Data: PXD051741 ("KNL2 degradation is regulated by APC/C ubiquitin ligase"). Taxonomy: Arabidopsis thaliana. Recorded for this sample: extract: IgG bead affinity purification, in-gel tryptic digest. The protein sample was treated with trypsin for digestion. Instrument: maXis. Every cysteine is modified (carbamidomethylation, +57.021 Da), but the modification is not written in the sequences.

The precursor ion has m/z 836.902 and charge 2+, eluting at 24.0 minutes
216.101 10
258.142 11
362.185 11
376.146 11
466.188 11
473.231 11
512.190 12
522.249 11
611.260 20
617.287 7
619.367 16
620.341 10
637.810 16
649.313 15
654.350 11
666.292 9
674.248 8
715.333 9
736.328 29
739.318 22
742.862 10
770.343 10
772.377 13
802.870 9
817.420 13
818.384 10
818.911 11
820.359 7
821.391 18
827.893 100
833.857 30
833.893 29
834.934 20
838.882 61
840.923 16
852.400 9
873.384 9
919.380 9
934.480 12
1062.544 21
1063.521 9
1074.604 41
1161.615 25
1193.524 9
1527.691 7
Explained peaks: {"821.391": "y7", "934.480": "y8", "1062.544": "y9", "1161.615": "y10", "772.377": "y13(2+)", "512.190": "b4", "611.260": "b5", "739.318": "b6", "852.400": "b7", "258.142": "y2-18", "827.893": "precursor-18(2+)"}
ID: ENMHVQLTQQTSEK
Confidence: 90%
Modified residues: none
Theoretical neutral mass: 1671.7886 Da
Backbone bonds with an ion: 5 of 13
Residues the ladder does not order: N2-H4, T8-K14